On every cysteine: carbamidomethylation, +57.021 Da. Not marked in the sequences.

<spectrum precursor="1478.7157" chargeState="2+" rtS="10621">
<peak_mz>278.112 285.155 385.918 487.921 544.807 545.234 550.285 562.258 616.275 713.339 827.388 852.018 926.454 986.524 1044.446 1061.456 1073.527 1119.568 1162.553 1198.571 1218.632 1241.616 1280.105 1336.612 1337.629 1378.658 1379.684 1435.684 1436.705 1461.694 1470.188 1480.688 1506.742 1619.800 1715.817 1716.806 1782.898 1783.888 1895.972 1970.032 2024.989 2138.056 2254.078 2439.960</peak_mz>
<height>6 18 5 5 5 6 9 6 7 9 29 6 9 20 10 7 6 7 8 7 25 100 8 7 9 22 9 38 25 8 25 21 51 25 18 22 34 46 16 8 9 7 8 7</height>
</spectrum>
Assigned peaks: y(5) at 550.285; y(6) at 713.339; y(7) at 827.388; y(8) at 926.454; y(9) at 1073.527; y(11) at 1241.616; y(12) at 1378.658; y(13) at 1435.684; y(14) at 1506.742; y(15) at 1619.800; y(16) at 1782.898; y(17) at 1895.972; y(19) at 2138.056; y(21)++ at 1162.553; b(3) at 285.155; b(5) at 562.258; b(10) at 1061.456; b(12) at 1337.629; b(16) at 1715.817; b(5)-NH3 at 545.234; b(6)-NH3 at 616.275; b(10)-NH3 at 1044.446; parent-NH3++ at 1470.188; internal NY at 278.112; b(16) 13C at 1716.806; y(16) 13C at 1783.888
Match: NAVNYAADNQIYIAGHPAFVNYSTSQK 0.99
Modifications: none; Formula: C132H194N36O42; Precursor mass error: +0.6 ppm; Share of listed intensity explained: 74%; Bond coverage: 16 of 26; Species: Homo sapiens; Residues whose order the peaks leave open: N1-V3, N4-Y5, A7-D8, N9-Q10, P17-A18, S23-K27

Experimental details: Sample origin: Homo sapiens. Experimental condition: strain: K562; treatment: none (nuclear proteome); extract: nuclear extract, FASP digest; method: label-free, SAX fractionation; fraction: SAX pH 8. The peptide ions were fragmented by HCD.